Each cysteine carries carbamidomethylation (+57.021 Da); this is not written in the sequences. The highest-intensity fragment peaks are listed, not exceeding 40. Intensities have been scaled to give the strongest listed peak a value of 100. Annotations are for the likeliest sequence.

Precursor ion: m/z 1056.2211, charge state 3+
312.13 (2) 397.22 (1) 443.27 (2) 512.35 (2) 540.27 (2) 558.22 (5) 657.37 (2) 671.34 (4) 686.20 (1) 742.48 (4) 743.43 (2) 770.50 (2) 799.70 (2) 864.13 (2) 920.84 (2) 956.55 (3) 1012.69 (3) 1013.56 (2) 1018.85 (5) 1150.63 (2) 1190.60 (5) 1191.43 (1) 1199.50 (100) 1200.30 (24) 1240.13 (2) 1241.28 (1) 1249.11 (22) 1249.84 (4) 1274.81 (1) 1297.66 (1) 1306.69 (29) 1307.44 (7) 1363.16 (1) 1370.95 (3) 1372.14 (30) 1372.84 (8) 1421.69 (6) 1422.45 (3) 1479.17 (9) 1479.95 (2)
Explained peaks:
  1370.95 y12
  1150.63 y20++
  1199.50 y21++
  1249.11 y22++
  1306.69 y23++
  1372.14 y24++
  1421.69 y25++
  1479.17 y26++
  1018.85 y27+++
  671.34 b6
  770.50 b7
  742.48 a7
Top hit: LPDVMDVPYLLAIQLDSYREFLQAGATK (99%)
Mods: none | Calculated monoisotopic mass: 3165.6420 Da | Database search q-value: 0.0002 | Residues whose order the peaks leave open: Y9-D16, S17-K28

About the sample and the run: Digestion protease: trypsin. Fragments were measured at unit resolution, so match them within 0.5 m/z.